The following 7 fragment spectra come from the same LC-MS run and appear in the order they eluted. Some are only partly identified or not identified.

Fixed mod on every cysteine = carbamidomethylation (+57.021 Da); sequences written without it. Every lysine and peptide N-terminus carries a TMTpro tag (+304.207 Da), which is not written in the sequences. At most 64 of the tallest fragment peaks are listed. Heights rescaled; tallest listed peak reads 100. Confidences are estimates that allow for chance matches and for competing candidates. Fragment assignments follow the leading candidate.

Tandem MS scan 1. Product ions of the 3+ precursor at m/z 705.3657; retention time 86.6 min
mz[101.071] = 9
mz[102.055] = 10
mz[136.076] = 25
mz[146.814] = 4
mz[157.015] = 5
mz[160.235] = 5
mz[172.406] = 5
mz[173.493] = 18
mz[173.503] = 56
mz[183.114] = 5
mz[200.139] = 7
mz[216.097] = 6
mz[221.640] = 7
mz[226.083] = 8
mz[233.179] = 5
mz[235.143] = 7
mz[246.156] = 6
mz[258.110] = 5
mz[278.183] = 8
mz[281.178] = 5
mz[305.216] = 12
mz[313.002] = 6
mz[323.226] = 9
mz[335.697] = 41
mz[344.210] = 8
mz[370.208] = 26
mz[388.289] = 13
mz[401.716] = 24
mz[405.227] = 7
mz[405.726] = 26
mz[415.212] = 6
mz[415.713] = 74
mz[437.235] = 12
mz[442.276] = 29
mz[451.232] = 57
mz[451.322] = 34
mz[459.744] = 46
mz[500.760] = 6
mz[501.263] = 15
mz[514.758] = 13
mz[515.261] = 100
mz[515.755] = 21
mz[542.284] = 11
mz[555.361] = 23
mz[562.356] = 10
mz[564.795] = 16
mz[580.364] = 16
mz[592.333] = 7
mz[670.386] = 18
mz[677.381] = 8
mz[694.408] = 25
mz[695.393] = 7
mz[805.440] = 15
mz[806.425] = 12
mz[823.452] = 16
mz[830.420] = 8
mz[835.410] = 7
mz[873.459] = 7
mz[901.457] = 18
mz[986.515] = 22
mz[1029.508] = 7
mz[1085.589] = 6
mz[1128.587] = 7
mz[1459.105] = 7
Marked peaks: 451.322 y1, 580.364 y2, 694.408 y3, 823.452 y4, 986.515 y5, 1085.589 y6, 442.276 b1, 221.640 b1^2, 555.361 b2, 278.183 b2^2, 670.386 b3, 335.697 b3^2, 830.420 b4, 415.713 b4^2, 901.457 b5, 451.232 b5^2, 1029.508 b6, 515.261 b6^2, 1128.587 b7, 564.795 b7^2, 562.356 y2-18, 677.381 y3-17, 805.440 y4-18, 806.425 y4-17, 873.459 a5, 101.071 imm. Q, 102.055 imm. E, 136.076 imm. Y, 305.216 whole tag
First choice: HIDCAQVYQ(deam)NEK (0.60); HIDCAQVYQN(deam)EK (0.35)
Too few site-determining ions to place the modification firmly.
Protein: Aldo-keto reductase family 1 member B1 (Akr1b1, P45376)
Position in protein: 42-53

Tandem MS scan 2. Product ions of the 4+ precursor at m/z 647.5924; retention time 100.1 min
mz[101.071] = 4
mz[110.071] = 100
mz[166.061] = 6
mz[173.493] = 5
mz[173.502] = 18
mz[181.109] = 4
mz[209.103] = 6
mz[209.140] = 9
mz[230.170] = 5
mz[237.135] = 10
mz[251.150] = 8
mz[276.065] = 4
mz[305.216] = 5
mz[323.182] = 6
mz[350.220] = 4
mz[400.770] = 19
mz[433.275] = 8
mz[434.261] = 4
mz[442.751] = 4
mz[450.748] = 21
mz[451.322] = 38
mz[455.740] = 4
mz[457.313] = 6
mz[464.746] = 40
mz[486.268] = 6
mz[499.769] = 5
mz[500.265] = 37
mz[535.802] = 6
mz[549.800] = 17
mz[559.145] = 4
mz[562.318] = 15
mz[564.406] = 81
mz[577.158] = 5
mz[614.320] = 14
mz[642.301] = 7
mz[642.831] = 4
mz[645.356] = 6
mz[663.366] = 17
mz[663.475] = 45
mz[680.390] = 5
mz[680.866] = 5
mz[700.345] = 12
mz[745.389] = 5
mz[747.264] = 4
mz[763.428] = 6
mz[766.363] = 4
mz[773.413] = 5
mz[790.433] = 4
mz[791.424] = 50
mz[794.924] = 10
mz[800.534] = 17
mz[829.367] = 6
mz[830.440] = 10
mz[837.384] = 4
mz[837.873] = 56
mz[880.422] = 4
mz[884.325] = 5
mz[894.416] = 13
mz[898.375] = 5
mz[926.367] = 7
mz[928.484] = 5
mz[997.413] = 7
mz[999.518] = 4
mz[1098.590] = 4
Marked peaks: 451.322 y1, 564.406 y2, 663.475 y3, 800.534 y4, 400.770 y4^2, 457.313 y5^2, 680.866 y9^2, 745.389 y10^2, 794.924 y11^2, 830.440 y12^2, 433.275 b1, 562.318 b2, 663.366 b3, 791.424 b4, 928.484 b5, 464.746 b5^2, 999.518 b6, 500.265 b6^2, 1098.590 b7, 549.800 b7^2, 614.320 b8^2, 642.831 b9^2, 700.345 b10^2, 837.873 b12^2, 894.416 b13^2, 642.301 b14^3, 645.356 b3-18, 773.413 b4-18, 455.740 b5-18^2, 829.367 b12-17^2, 763.428 a4, 181.109 internal HA-28, 209.103 internal HA, 209.140 internal HV-28, 237.135 internal HV, 251.150 internal IH, 276.065 internal DC, 350.220 internal IHV, 101.071 imm. Q, 110.071 imm. H, 305.216 whole tag
First choice: QQ(deam)TQHAVEGDCDIHVLK (0.60); Q(deam)QTQHAVEGDCDIHVLK (0.35)
Too few site-determining ions to place the modification firmly.
Protein: Alpha-2-HS-glycoprotein (AHSG, P12763)
Position in protein: 104-120

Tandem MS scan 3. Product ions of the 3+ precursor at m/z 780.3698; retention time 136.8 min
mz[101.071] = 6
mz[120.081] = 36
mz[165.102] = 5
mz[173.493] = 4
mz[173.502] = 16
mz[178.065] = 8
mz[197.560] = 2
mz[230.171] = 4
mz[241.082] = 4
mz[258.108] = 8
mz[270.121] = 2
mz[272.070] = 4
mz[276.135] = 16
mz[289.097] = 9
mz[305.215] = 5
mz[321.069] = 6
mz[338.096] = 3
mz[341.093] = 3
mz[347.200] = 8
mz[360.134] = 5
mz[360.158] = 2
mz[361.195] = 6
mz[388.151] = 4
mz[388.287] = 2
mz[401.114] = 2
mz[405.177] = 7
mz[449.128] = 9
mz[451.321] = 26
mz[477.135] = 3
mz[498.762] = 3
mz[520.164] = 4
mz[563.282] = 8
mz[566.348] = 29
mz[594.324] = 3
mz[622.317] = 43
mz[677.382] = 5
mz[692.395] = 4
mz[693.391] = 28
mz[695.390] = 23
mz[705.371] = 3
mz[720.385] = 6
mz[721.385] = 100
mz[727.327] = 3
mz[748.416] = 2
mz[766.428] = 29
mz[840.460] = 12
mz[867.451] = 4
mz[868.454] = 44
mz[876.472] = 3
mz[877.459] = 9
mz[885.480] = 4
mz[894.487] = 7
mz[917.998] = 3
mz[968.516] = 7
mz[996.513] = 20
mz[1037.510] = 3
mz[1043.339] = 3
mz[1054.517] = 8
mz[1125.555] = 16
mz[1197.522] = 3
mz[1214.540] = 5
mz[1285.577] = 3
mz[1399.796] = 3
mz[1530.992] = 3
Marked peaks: 451.321 y1, 566.348 y2, 695.390 y3, 766.428 y4, 894.487 y5, 1054.517 y6, 1214.540 y7, 622.317 b3, 721.385 b4, 868.454 b5, 996.513 b6, 1125.555 b7, 1285.577 b8, 677.382 y3-18, 748.416 y4-18, 876.472 y5-18, 877.459 y5-17, 1197.522 y7-17, 727.327 y9-18^2, 594.324 a3, 693.391 a4, 840.460 a5, 968.516 a6, 258.108 internal QE, 276.135 internal FQ, 289.097 internal CQ, 321.069 internal CC, 360.134 internal CQA, 405.177 internal FQE, 449.128 internal CCQ, 520.164 internal CCQA, 101.071 imm. Q, 120.081 imm. F, 305.215 whole tag
First choice: YN(-nh3)GVFQECCQAEDK (0.70)

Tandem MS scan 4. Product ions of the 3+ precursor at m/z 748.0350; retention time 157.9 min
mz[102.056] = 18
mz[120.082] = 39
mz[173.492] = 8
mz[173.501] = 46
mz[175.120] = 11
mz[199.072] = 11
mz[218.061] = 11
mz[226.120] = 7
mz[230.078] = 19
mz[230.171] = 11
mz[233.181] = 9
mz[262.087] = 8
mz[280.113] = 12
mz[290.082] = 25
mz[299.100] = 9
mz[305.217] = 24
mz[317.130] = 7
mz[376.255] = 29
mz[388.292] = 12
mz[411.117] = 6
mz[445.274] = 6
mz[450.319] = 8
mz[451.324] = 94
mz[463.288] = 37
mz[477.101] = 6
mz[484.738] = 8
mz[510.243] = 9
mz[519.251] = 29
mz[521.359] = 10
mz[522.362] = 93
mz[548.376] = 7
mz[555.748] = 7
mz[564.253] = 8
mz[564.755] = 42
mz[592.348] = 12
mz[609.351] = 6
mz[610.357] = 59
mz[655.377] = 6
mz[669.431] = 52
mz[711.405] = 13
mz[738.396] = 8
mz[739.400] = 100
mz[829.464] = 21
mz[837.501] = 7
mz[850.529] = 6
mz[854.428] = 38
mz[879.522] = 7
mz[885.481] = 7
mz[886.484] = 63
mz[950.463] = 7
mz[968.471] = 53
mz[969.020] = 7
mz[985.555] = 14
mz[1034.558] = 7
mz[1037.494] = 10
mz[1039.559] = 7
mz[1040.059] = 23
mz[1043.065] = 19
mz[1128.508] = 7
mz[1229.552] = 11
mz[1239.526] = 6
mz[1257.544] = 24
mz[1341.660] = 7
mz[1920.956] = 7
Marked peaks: 451.324 y1, 522.362 y2, 669.431 y3, 829.464 y4, 886.484 y5, 985.555 y6, 376.255 b1, 463.288 b2, 610.357 b3, 739.400 b4, 854.428 b5, 968.471 b6, 1128.508 b7, 1257.544 b8, 445.274 b2-18, 592.348 b3-18, 950.463 b6-18, 1239.526 b8-18, 711.405 a4, 1229.552 a8, 218.061 internal GC, 230.078 internal N(deam)N, 262.087 internal CE-28, 290.082 internal CE, 317.130 internal VGC, 102.056 imm. E, 120.082 imm. F, 305.217 whole tag
First choice: ASFEN(deam)NCEVGCFAK (0.98)
Molecular formula: C84[13C]14H150N20[15N]4O31S2
Protein: Eukaryotic translation initiation factor 6 (Eif6, O55135)
Position in protein: 5-18
Residues the ladder does not order: none

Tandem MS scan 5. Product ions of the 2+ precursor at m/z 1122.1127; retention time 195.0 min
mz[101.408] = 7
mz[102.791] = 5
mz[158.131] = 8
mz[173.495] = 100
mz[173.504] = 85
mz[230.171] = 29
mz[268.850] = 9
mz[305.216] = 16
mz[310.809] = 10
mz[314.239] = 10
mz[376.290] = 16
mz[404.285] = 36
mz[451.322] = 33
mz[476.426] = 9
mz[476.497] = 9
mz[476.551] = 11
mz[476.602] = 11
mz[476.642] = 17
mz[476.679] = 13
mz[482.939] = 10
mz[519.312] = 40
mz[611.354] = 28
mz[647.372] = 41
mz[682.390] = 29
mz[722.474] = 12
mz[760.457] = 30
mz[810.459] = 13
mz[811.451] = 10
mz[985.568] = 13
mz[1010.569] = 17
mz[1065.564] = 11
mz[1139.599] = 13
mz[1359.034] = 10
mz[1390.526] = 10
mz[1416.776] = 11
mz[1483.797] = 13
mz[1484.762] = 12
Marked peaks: 451.322 y1, 611.354 y2, 682.390 y3, 810.459 y4, 1010.569 y6, 404.285 b1, 519.312 b2, 647.372 b3, 760.457 b4, 985.568 b7-18, 376.290 a1, 305.216 whole tag
First choice: VN(deam)QIGSVTESLQACK (0.50); VN(deam)QIGSVTESIQACK (0.50)
Mass alone cannot separate the I and L versions.

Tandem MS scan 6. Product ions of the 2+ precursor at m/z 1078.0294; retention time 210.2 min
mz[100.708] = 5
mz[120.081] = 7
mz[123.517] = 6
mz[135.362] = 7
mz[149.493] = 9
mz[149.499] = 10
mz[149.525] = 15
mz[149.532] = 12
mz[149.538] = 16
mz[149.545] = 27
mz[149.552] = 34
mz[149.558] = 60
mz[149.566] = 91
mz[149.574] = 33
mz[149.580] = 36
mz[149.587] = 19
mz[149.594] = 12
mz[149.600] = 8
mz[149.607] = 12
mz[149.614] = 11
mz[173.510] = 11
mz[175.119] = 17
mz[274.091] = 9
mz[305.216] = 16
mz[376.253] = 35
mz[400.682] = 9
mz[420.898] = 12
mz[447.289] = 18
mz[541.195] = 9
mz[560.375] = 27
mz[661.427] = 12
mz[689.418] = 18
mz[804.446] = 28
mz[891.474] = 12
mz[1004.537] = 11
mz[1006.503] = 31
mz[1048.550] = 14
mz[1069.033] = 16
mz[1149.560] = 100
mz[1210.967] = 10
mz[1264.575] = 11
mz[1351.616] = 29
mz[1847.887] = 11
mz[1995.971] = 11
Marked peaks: 175.119 y1, 1149.560 y10, 1264.575 y11, 1351.616 y12, 376.253 b1, 447.289 b2, 560.375 b3, 689.418 b4, 804.446 b5, 891.474 b6, 1006.503 b7, 661.427 a4, 1069.033 precursor-18^2, 305.216 whole tag
First choice: AALEDSN(deam)GSSELQEIMR (0.99)
Molecular formula: C82[13C]7H148N22[15N]2O35S
Protein: Epidermal growth factor receptor kinase substrate 8 (Eps8, Q08509)
Position in protein: 781-797
Residues the ladder does not order: G8-M16

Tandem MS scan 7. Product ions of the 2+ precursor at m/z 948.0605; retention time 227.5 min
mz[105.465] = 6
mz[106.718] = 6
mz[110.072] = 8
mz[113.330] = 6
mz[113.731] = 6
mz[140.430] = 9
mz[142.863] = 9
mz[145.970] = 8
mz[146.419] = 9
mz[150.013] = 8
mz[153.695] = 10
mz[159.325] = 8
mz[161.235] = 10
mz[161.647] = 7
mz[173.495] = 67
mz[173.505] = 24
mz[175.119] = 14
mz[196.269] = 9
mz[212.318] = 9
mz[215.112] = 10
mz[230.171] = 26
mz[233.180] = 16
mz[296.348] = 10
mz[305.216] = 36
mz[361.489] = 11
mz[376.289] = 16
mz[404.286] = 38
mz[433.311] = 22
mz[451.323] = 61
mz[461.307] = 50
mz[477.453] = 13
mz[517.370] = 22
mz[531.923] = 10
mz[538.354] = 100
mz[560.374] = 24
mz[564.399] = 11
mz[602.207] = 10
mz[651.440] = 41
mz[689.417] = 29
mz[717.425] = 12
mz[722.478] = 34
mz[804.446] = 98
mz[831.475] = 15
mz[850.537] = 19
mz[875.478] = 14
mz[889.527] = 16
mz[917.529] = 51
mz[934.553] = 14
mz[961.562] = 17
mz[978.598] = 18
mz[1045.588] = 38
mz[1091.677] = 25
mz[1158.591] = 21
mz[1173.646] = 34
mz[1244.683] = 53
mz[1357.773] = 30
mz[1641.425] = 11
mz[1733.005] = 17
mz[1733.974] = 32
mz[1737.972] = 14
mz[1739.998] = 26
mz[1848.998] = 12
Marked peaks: 451.323 y1, 538.354 y2, 651.440 y3, 722.478 y4, 850.537 y5, 978.598 y6, 1091.677 y7, 461.307 b2, 560.374 b3, 689.417 b4, 804.446 b5, 917.529 b6, 1045.588 b7, 1173.646 b8, 1244.683 b9, 1357.773 b10, 961.562 y6-17, 433.311 a2, 305.216 whole tag
First choice: GVVQ(deam)DLQQAISK (0.98)
Molecular formula: C71[13C]14H145N17[15N]4O26
Protein: Elongation factor 1-delta (Eef1d, P57776)
Position in protein: 96-107
Residues the ladder does not order: G1-V2

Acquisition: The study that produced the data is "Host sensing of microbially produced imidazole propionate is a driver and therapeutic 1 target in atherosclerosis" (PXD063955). In terms of species, the sample is from Mus musculus. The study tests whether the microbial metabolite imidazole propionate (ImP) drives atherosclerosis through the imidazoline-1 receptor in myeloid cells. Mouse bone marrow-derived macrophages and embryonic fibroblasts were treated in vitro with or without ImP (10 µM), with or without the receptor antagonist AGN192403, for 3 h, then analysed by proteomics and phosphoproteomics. Enzyme: trypsin. Instrument and fragmentation method: Orbitrap Fusion, HCD.